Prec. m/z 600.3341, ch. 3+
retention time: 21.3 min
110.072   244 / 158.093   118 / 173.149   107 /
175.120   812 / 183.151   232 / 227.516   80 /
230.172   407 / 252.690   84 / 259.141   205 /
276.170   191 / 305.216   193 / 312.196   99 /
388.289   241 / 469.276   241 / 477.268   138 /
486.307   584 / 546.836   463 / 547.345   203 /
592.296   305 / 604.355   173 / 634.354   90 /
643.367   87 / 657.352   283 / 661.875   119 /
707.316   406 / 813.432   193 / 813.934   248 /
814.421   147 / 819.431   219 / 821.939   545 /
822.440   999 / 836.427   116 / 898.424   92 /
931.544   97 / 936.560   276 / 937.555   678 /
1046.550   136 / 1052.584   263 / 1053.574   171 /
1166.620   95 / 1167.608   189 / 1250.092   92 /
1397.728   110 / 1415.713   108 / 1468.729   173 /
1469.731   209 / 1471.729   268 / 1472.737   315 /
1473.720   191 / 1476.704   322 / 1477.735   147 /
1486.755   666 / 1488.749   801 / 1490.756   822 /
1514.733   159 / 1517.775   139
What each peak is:
y1-NH3 158.09
y1 175.12
y2-NH3 259.14
y2 276.17
whole tag 305.22
int PIT 312.20
y4-NH3 469.28
b2 477.27
y4 486.31
y7 2+ 546.84
b3 592.30
y8 2+ 604.36
b7 2+ 657.35
y9 2+ 661.88
b4 707.32
Proposed sequence: (+304.21)-GDDDSSK(+304.21)PITR (confident)
Formula: C63[13C]14H129N17[15N]4O27; Calculated monoisotopic mass: 1797.9718 Da; Precursor error: +4.8 ppm; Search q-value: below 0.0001; From protein: GPALPP motifs-containing protein 1 (Gpalpp1, Q69ZC8); Protein's organism: Mus musculus

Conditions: organism=Mus musculus. The sample: material: medial prefrontal cortex. The protease here was trypsin. These spectra were measured on Orbitrap Fusion Lumos.